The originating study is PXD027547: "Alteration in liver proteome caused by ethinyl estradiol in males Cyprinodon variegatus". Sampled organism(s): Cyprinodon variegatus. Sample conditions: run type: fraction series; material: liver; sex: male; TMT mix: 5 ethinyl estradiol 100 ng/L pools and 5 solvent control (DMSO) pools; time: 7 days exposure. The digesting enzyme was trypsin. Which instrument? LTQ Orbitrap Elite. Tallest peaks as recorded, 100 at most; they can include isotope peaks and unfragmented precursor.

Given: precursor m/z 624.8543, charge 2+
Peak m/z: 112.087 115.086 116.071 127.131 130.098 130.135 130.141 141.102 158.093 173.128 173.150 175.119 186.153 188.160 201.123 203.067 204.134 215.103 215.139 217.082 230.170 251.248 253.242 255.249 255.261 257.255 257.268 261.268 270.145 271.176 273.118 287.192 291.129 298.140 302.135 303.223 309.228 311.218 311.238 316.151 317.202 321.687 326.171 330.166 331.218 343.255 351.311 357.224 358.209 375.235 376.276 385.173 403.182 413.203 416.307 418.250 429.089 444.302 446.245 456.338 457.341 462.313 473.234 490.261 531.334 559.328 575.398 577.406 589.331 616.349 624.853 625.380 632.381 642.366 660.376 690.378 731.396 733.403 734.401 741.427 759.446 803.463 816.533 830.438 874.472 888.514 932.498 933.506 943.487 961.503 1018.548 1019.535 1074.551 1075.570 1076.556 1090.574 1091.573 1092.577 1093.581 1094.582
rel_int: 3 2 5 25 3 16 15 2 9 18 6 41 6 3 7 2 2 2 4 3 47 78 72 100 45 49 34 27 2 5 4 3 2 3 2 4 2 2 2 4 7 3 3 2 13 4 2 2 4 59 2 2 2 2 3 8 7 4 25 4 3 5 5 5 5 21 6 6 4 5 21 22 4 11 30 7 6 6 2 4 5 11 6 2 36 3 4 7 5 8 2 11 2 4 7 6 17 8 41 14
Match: [+229.1629]-SELTVDSIR (99%)
Chemical formula: C50[13C]4H94N13[15N]O19
Share of listed intensity explained: 39%
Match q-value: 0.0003
Protein match: Glucose-6-phosphate 1-dehydrogenase (A0A3Q2D628)
Residues: 71-79
Stretches of unproven order: none
What each peak is: 112.087 (R-NH3 immonium) | 127.131 (reporter ion) | 130.135 (reporter ion) | 130.141 (reporter ion) | 158.093 (y1-NH3) | 175.119 (y1) | 230.170 (tag ion) | 271.176 (y2-NH3) | 298.140 (internal TVD-H2O) | 302.135 (internal VDS) | 316.151 (internal TVD) | 317.202 (b1) | 357.224 (y3-H2O) | 358.209 (y3-NH3) | 375.235 (y3) | 403.182 (internal TVDS) | 418.250 (a2) | 446.245 (b2) | 473.234 (y4-NH3) | 490.261 (y4) | 531.334 (a3) | 559.328 (b3) | 589.331 (y5) | 624.853 (parent++) | 632.381 (a4) | 642.366 (b4-H2O) | 660.376 (b4) | 690.378 (y6) | 741.427 (b5-H2O) | 759.446 (b5) | 803.463 (y7) | 874.472 (b6) | 932.498 (y8) | 933.506 (a7) | 943.487 (b7-H2O) | 961.503 (b7)